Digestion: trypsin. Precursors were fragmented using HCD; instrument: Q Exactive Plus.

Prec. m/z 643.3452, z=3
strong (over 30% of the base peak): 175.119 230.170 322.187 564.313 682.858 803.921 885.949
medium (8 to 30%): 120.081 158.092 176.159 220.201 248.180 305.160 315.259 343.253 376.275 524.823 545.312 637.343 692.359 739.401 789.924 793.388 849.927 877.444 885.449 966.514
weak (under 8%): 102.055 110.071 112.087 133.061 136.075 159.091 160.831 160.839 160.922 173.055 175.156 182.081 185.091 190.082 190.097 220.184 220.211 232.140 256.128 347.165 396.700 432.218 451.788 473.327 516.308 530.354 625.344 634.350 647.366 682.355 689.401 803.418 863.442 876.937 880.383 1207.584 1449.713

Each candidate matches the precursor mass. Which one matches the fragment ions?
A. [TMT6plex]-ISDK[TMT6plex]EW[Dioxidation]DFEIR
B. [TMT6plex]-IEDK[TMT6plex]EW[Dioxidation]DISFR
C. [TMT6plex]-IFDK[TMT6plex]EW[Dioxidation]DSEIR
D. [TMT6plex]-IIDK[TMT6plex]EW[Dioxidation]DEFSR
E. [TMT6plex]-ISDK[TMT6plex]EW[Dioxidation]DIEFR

E ([TMT6plex]-ISDK[TMT6plex]EW[Dioxidation]DIEFR). Ion types: b and y; matched: 11 for A, 7 for B, 4 for C, 4 for D and 13 for E.

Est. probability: 90%
Matched peaks: 102.055 (imm E), 112.087 (imm R-NH3), 120.081 (imm F), 158.092 (y1-NH3), 159.091 (imm W), 175.119 (y1), 230.170 (cleaved tag), 305.160 (y2-NH3), 315.259 (a1), 322.187 (y2), 343.253 (b1), 451.788 (b4²⁺), 516.308 (b5²⁺), 545.312 (b3), 564.313 (y4), 625.344 (b6²⁺), 637.343 (parent-H2O³⁺), 682.858 (b7²⁺), 692.359 (y8²⁺), 739.401 (b8²⁺), 793.388 (y10²⁺), 803.921 (b9²⁺), 880.383 (y6-NH3)